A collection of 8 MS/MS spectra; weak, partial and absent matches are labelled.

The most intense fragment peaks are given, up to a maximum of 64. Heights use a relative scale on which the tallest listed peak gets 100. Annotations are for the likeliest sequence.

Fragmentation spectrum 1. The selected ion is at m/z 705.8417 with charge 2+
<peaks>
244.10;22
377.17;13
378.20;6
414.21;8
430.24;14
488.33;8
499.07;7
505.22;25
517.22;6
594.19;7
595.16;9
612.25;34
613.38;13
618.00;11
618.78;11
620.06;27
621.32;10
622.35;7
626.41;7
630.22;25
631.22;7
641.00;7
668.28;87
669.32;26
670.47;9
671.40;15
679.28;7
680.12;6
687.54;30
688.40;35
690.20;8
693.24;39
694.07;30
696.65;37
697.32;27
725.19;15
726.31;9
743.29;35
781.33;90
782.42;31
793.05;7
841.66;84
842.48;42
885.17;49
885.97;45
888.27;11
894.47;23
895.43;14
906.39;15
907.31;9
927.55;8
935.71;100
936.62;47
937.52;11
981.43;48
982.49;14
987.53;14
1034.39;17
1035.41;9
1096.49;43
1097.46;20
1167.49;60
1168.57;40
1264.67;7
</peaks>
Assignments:
mz,ion
377.17,y3 +TEK
505.22,y4 +Q
668.28,y5 +Y
781.33,y6 +I
894.47,y7 +I
981.43,y8 +S
1096.49,y9 +D
1167.49,y10 +A
244.10,b2 +N(deam)Q
430.24,b4 +AD
517.22,b5 +S
630.22,b6 +I
743.29,b7 +I
906.39,b8 +Y
1034.39,b9 +Q
1264.67,b11 +TE
499.07,b5-H2O
612.25,b6-H2O
888.27,b8-H2O
696.65,precursor-H2O^2
613.38,b6-H2O isotope
631.22,b6 isotope
669.32,y5 isotope
782.42,y6 isotope
895.43,y7 isotope
907.31,b8 isotope
982.49,y8 isotope
1035.41,b9 isotope
1097.46,y9 isotope
1168.57,y10 isotope
Proposed peptides:
- N(deam)QADSIIYQTEK (moderate, 75%)
- NQ(deam)ADSIIYQTEK (very low, 25%)

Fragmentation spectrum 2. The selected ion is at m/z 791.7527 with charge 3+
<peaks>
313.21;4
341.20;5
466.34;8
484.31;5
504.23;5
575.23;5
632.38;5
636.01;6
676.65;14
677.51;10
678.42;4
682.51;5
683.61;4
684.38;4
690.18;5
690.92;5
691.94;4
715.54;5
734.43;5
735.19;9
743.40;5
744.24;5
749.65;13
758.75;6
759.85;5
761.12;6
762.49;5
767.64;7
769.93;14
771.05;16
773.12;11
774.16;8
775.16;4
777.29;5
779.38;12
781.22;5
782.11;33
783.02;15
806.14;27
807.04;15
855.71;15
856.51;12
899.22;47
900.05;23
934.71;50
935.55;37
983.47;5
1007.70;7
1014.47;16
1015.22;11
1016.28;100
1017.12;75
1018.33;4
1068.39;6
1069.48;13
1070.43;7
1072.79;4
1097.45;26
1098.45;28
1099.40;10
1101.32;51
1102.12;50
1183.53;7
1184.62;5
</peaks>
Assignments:
mz,ion
636.01,y12^2
749.65,y14^2 +NI
806.14,y15^2 +I
855.71,y16^2 +V
899.22,y17^2 +S
934.71,y18^2 +A
1016.28,y19^2 +Y
1072.79,y20^2 +L
1101.32,y21^2 +G
341.20,b4
504.23,b5 +Y
575.23,b6 +A
743.40,b8-H2O
Proposed peptides:
- AVGLYASVININAYHQPGVEAGK with an M+2 precursor (moderate, 80%)
- AVGLYASVIN(deam)INAYHQPGVEAGK with an M+1 precursor (very low, 10%)
Protein's organism: Ceratopteris richardii

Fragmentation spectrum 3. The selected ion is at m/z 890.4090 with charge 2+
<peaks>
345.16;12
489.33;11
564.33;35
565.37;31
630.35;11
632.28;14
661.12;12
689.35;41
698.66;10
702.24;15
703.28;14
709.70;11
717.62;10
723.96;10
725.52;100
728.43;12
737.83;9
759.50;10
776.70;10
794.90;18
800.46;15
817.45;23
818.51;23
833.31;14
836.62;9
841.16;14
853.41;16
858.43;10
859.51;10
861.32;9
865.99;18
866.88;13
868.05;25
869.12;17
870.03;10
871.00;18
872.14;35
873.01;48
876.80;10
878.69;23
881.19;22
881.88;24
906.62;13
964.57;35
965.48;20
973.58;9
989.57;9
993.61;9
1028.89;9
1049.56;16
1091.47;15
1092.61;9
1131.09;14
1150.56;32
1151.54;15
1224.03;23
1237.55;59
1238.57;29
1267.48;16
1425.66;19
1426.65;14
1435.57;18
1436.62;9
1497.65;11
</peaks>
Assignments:
mz,ion
345.16,y3 +AVR
632.28,y6 +TAD
689.35,y7 +G
817.45,y8 +Q
964.57,y9 +F
1150.56,y10 +W
1237.55,y11 +S
1425.66,y13 +GM
630.35,b7
1091.47,b10 +WFQ
1435.57,b14
965.48,y9 isotope
1092.61,b10 isotope
1151.54,y10 isotope
1238.57,y11 isotope
1426.65,y13 isotope
1436.62,b14 isotope
Proposed peptides:
- PGEAGMSWFQGTADAVR (very high, 99%)
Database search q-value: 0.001

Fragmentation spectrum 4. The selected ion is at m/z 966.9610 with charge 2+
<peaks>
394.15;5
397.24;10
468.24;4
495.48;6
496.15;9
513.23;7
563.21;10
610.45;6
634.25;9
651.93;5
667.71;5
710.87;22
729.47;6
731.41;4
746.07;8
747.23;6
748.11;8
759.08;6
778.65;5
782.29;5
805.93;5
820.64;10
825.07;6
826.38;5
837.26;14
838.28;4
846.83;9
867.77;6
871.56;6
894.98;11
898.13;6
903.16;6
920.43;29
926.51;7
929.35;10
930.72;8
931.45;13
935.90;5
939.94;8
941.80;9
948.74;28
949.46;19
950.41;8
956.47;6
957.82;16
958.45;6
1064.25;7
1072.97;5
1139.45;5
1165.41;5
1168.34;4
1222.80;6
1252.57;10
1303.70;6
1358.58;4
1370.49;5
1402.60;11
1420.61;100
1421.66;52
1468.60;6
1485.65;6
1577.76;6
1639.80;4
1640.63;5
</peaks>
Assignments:
mz,ion
563.21,y5
634.25,y6 +A
1165.41,y11
1252.57,y12 +S
1420.61,y14 +PA
710.87,y14^2
846.83,y17^2 +N(deam)GV
513.23,b5
610.45,b6 +P
1370.49,b14
1485.65,b15 +D
729.47,y7-H2O
1402.60,y14-H2O
397.24,b4-NH3
496.15,b5-NH3
1468.60,b15-NH3
1639.80,b17-H2O
1640.63,b17-NH3
957.82,precursor-H2O^2
1421.66,y14 isotope
Proposed peptides:
- QLN(deam)GVPASTTTDLADGDTR (high, 90%)
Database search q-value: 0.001
Protein's organism: Ceratopteris richardii

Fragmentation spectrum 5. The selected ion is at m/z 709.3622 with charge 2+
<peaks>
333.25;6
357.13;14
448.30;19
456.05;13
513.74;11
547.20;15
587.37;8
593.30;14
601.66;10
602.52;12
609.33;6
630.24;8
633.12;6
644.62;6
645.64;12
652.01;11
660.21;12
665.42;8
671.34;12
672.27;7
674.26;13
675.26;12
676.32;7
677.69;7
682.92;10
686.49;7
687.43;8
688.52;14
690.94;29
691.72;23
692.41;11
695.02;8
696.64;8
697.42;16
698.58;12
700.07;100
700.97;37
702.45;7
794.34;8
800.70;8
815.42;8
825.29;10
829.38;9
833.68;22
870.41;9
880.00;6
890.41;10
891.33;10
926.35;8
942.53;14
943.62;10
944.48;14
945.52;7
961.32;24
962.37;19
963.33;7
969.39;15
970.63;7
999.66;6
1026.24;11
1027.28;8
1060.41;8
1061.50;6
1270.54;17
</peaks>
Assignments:
mz,ion
333.25,y2 +WK
547.20,y4 +VD
675.26,y5 +Q
890.41,y7 +NT
961.32,y8 +A
1060.41,y9 +V
357.13,b4
456.05,b5 +V
870.41,b9
969.39,b10 +V
1270.54,b12 +DW
700.07,precursor-H2O^2
676.32,y5 isotope
1061.50,y9 isotope
Proposed peptides:
- DVAAVANTQVDWK with an M+1 precursor (very high, 99%)
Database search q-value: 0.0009

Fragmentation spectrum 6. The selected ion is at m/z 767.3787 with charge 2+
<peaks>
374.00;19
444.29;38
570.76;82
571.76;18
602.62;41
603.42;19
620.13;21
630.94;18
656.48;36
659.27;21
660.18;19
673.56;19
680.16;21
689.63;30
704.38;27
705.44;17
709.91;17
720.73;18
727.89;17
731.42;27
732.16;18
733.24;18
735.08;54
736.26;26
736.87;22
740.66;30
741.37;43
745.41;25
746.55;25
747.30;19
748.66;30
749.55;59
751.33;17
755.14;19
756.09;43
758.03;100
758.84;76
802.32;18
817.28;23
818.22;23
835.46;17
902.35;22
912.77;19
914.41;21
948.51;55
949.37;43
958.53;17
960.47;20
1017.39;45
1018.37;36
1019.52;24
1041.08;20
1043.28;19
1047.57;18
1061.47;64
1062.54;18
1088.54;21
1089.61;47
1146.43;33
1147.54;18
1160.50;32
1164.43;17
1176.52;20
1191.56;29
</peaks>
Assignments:
mz,ion
960.47,y9
1017.39,y10 +G
1146.43,y11 +E
902.35,b9
1088.54,b11 +AD
374.00,y3 or y7^2
758.03,precursor-H2O^2
1018.37,y10 isotope
1147.54,y11 isotope
Proposed peptides:
- SSVLEGDVDADANLK with an M+1 precursor (moderate, 65%)

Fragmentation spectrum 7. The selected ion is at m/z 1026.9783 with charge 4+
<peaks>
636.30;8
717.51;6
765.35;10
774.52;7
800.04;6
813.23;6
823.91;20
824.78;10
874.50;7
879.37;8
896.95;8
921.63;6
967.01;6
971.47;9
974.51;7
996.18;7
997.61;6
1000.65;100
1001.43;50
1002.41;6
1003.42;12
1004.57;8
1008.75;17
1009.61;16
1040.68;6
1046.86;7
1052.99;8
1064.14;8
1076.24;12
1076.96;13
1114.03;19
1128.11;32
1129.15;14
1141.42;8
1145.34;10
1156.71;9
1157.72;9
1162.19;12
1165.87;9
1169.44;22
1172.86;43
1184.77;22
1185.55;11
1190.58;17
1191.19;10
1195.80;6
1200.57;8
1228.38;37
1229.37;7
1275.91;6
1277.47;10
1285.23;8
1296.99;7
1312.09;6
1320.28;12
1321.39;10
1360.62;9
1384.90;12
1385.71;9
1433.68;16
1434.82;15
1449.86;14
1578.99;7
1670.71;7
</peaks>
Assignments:
mz,ion
636.30,y5
765.35,y6 +E
1162.19,y20^2
997.61,b9
1064.14,b20^2
1128.11,b21^2 +K
1384.90,b26^2
1076.24,b30^3
1114.03,b31^3 +L
1277.47,b35^3
1228.38,b34-H2O^3
1190.58,y10-NH3 or b33^3
Proposed peptides:
- EAVDLEKPDAVEAVSVEESEKPDTAEEEEALETMEQK with an M+1 precursor (moderate, 80%)

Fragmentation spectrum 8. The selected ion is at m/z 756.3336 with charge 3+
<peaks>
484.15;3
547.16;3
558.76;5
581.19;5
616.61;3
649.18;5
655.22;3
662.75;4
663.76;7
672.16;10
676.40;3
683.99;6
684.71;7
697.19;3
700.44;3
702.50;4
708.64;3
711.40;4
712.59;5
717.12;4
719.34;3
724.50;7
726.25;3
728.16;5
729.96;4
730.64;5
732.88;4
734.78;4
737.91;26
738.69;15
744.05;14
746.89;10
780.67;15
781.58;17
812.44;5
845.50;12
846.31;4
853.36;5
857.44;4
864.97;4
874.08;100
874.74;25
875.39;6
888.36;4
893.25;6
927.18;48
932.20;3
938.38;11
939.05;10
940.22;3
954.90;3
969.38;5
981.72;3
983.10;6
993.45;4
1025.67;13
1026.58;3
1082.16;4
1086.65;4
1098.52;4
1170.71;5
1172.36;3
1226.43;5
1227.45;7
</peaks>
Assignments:
mz,ion
780.67,y14^2
845.50,y15^2 +E
874.08,y16^2 +G
938.38,y17^2 +E
1025.67,y19^2 +SS
888.36,b9-H2O
672.16,y12-H2O^2 or y12-NH3^2
Proposed peptides:
- ESSSEGEEAEAANEEEKDVVK with an M+1 precursor (very high, 99%)
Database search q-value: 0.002
Protein's organism: Ceratopteris richardii

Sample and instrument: The sample originates from Ceratopteris richardii. enzyme=trypsin. Instrument = Orbitrap Fusion. Fragments were measured at unit resolution, so match them within 0.5 m/z.